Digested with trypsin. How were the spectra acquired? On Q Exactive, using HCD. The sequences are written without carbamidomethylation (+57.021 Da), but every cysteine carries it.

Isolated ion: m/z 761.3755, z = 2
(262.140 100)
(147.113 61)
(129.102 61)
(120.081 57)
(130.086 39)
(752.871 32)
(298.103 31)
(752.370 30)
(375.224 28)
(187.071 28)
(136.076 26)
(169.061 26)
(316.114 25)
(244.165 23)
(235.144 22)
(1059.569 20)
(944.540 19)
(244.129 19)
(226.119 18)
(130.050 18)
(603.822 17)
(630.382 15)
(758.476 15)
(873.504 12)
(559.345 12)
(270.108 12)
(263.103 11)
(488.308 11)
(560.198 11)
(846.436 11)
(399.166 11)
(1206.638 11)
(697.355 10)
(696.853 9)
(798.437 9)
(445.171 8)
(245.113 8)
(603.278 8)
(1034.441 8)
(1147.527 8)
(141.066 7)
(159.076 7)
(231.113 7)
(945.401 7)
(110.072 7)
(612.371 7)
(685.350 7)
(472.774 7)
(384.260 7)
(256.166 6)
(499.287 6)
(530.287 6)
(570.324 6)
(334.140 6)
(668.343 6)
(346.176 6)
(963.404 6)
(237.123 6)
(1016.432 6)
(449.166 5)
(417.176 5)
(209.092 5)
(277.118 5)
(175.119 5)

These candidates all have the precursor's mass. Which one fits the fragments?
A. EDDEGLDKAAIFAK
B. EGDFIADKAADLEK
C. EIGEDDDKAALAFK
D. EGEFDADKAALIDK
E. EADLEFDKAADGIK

Answer: D
How many b and y ions does each candidate match? 2 for A, 5 for B, 2 for C, 21 for D and 6 for E.

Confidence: 0.99
Matched peaks: Imm-F at 120.081; y1-H2O at 129.102; y1-NH3 at 130.086; y1 at 147.113; a2 at 159.076; b2-H2O at 169.061; b2 at 187.071; y2-H2O at 244.129; y2-NH3 at 245.113; int AAL at 256.166; y2 at 262.140; int FD at 263.103; int EF at 277.118; b3-H2O at 298.103; b3 at 316.114; int GEF at 334.140; y3 at 375.224; int KAAL at 384.260; b4-H2O at 445.171; int GEFD at 449.166; y9++ at 472.774; y4 at 488.308; y10++ at 530.287; y5 at 559.345; b5-H2O at 560.198; y11++ at 603.822; y6-H2O at 612.371; y6 at 630.382; y12++ at 668.343; y13++ at 696.853; y13++ iso1 at 697.355; prec-H2O++ at 752.370; prec-H2O++ iso1 at 752.871; y7 at 758.476; y8 at 873.504; y9 at 944.540; b9-H2O at 945.401; b9 at 963.404; b10-H2O at 1016.432; b10 at 1034.441; y10 at 1059.569; b11 at 1147.527; y11 at 1206.638